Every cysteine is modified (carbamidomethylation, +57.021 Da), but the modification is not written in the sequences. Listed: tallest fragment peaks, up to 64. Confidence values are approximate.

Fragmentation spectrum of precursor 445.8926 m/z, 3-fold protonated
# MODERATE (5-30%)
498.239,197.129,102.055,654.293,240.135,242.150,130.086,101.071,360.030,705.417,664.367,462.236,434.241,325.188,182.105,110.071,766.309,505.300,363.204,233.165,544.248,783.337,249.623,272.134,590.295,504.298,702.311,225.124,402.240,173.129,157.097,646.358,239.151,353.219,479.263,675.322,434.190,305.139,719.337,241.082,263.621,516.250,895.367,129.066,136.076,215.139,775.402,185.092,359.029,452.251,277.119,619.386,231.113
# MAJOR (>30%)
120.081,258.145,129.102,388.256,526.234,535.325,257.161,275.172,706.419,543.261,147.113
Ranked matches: no reliable match

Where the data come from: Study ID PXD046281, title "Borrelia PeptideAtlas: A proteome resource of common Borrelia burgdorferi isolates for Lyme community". The specimen is from Borreliella burgdorferi. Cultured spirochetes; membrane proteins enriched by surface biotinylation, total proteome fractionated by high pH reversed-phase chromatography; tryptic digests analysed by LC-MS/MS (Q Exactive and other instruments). Recorded for this sample: run type: fraction series; strain: B31-5A4; extract: total proteome, high pH reversed-phase fractionation; fraction: fraction 3.